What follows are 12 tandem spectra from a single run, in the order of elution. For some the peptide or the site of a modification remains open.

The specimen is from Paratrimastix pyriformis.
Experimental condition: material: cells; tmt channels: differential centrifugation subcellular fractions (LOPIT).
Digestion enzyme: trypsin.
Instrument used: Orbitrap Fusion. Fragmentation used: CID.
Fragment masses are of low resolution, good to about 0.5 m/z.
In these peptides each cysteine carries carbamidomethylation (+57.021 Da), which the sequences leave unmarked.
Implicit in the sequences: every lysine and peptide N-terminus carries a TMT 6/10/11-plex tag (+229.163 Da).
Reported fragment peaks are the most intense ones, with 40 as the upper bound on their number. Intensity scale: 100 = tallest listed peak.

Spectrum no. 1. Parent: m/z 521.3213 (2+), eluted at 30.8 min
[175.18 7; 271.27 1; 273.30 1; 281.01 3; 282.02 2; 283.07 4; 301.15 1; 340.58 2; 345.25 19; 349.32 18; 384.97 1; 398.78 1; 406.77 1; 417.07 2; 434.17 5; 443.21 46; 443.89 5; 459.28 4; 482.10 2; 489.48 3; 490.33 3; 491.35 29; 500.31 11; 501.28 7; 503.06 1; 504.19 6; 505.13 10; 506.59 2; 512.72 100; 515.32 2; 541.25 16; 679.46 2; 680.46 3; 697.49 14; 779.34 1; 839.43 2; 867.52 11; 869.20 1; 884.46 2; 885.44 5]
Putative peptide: DRPVVAR (likely, 80%) or anything else (unlikely, 20%)
Peak annotations: 175.18 = y1 | 345.25 = y3 or b1 | 349.32 = y6(2+) or b4(2+) | 501.28 = b2 | 512.72 = parent-18(2+) | 541.25 = y5 | 697.49 = y6 or b4 | 867.52 = b6

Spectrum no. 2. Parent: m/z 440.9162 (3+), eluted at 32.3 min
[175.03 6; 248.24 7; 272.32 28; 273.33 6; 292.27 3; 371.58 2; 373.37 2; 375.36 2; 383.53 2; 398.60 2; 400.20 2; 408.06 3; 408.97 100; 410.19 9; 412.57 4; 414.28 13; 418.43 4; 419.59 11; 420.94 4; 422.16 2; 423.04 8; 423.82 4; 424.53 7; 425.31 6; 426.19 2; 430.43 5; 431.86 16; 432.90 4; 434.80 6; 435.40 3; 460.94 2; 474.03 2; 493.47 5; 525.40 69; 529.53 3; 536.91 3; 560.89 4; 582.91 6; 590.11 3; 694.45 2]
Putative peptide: not identified

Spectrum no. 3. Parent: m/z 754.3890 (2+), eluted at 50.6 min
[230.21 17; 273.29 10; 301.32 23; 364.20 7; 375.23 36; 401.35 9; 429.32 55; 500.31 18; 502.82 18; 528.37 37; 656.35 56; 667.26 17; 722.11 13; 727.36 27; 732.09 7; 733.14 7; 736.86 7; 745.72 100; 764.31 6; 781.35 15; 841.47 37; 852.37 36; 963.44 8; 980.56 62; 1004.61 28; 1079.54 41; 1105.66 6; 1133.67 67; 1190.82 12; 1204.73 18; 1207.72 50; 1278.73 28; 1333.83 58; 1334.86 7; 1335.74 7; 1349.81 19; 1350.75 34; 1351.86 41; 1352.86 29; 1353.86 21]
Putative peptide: unidentified

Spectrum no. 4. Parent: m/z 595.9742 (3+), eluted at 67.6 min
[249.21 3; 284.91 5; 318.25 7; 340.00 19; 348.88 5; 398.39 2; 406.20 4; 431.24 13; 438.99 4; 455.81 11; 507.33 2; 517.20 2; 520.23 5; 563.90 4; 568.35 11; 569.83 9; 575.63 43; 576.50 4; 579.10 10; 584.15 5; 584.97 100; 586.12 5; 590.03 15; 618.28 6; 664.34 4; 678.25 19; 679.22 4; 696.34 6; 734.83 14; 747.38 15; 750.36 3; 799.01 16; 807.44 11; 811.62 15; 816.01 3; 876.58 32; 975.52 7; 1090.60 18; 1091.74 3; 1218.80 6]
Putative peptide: RTMELDWMYRR (unlikely, 35%) or anything else (likely, 65%)
Peak annotations: 406.20 = y5(2+) | 431.24 = b5(2+) | 520.23 = y7(2+) | 575.63 = y8-18(2+) | 584.97 = y8(2+) | 590.03 = parent-18(3+) | 618.28 = b3 | 747.38 = b4 | 811.62 = y5 | 975.52 = b6

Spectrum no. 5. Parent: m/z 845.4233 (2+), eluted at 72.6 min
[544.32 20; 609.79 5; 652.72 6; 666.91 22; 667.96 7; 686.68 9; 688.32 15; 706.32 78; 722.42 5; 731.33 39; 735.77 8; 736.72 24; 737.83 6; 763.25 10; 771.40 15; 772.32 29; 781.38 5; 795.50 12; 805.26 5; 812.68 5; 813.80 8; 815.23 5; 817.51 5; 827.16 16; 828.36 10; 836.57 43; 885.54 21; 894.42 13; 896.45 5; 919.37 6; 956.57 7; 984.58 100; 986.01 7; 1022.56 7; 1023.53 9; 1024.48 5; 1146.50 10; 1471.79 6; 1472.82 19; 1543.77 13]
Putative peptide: none found

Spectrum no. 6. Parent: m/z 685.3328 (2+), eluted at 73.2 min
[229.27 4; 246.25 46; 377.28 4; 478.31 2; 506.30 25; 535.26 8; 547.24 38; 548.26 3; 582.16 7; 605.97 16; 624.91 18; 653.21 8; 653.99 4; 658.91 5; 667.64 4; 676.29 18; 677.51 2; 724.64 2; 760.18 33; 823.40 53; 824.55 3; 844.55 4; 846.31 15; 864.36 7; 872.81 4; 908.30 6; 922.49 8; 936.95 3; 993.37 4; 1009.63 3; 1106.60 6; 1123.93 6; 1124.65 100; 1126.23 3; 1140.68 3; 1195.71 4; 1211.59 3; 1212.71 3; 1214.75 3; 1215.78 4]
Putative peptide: none found

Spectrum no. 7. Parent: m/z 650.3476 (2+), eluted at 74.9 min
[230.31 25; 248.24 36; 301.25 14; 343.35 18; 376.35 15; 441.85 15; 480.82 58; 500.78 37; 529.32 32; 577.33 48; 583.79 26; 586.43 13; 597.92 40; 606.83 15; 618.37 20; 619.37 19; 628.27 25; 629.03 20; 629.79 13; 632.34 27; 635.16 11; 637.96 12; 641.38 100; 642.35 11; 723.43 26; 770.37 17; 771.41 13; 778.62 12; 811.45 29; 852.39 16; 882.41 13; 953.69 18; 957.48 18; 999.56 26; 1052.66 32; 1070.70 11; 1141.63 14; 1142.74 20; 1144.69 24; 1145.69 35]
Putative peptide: AFEAYAATAR (probable, 90%)
Bond coverage: 5 of 9; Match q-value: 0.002
Peak annotations: 301.25 = b1 | 577.33 = b3 | 641.38 = parent-18(2+) | 723.43 = y7 | 811.45 = b5 | 852.39 = y8 | 882.41 = b6 | 999.56 = y9

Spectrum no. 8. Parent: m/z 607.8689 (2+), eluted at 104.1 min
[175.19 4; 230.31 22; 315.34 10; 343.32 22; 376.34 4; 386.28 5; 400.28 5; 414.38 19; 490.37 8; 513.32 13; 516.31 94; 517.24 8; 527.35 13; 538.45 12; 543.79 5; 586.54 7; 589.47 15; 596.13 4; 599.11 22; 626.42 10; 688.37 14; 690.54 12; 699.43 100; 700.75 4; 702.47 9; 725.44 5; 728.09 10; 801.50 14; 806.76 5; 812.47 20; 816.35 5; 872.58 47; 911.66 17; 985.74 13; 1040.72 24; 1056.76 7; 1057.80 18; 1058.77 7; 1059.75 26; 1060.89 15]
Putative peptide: LAIGDIVER (confident, 98%)
Bond coverage: 7 of 8; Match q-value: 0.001
Peak annotations: 175.19 = y1 | 315.34 = a1 | 343.32 = b1 | 414.38 = b2 | 516.31 = y4 | 517.24 = y4+i | 527.35 = b3 | 599.11 = parent-18(2+) | 688.37 = y6 | 699.43 = b5 | 801.50 = y7 | 812.47 = b6 | 872.58 = y8 | 911.66 = b7 | 1040.72 = b8

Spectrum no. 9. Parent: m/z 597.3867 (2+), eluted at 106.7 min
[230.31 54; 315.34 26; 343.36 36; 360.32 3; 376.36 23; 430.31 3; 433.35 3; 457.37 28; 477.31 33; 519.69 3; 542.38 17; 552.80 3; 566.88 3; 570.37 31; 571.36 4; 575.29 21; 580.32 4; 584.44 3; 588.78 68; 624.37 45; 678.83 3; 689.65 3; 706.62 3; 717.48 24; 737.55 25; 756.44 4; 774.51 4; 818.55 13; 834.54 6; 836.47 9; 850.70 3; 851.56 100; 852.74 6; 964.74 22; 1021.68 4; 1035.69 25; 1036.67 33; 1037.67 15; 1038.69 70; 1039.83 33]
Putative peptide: not identified

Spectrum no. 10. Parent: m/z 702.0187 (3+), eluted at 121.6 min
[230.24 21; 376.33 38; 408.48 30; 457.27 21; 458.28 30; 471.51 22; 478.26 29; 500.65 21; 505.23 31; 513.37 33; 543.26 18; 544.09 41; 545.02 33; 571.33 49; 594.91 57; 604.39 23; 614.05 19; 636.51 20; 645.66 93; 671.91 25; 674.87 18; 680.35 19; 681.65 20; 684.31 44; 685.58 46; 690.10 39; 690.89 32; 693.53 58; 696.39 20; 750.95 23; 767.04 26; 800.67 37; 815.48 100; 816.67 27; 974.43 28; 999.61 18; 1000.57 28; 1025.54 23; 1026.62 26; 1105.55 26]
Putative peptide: CIDYLMYTPATSGGGLR (possible, 60%) or anything else (possible, 40%)
Peak annotations: 230.24 = y5(2+) | 408.48 = y9(2+) | 636.51 = b8-18(2+) | 645.66 = b8(2+) | 696.39 = parent-18(3+) | 815.48 = y9 | 816.67 = y9+i | 1025.54 = b6

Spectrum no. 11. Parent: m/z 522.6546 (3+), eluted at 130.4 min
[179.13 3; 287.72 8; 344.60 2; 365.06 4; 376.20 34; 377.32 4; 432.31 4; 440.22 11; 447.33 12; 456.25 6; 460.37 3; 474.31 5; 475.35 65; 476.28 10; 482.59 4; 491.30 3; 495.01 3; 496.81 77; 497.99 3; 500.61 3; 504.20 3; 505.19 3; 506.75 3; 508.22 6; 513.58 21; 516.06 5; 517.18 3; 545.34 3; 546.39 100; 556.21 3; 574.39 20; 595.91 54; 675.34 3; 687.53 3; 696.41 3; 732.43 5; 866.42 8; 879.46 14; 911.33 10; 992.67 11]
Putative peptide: SNMIGFLVVK (confident, 98%)
Bond coverage: 6 of 9; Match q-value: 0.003
Peak annotations: 287.72 = y3(2+) | 376.20 = y1 | 377.32 = y1+i | 440.22 = b6(2+) | 475.35 = y2 | 476.28 = y2+i | 496.81 = b7(2+) | 545.34 = b3-17 | 546.39 = b8(2+) | 574.39 = y3 | 595.91 = b9(2+) | 675.34 = b4 | 687.53 = y4 | 732.43 = b5 | 879.46 = b6 | 992.67 = b7

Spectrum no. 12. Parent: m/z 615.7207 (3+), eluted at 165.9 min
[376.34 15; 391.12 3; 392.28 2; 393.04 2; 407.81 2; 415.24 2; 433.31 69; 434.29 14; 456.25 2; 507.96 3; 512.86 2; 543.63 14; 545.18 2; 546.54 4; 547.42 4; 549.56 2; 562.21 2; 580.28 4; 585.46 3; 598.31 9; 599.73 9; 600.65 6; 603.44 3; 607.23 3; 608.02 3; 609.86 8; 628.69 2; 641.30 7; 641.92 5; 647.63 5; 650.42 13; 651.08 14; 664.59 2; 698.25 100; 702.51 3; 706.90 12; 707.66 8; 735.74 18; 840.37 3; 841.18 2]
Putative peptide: LSSALLEAALTLGK (probable, 90%)
Bond coverage: 5 of 13; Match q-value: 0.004
Peak annotations: 376.34 = y1 | 433.31 = y2 | 434.29 = y2+i | 543.63 = b9(2+) | 546.54 = y3 | 599.73 = b10(2+) | 647.63 = y4 | 650.42 = b11(2+) | 698.25 = b12-18(2+) | 706.90 = b12(2+) | 735.74 = b13(2+)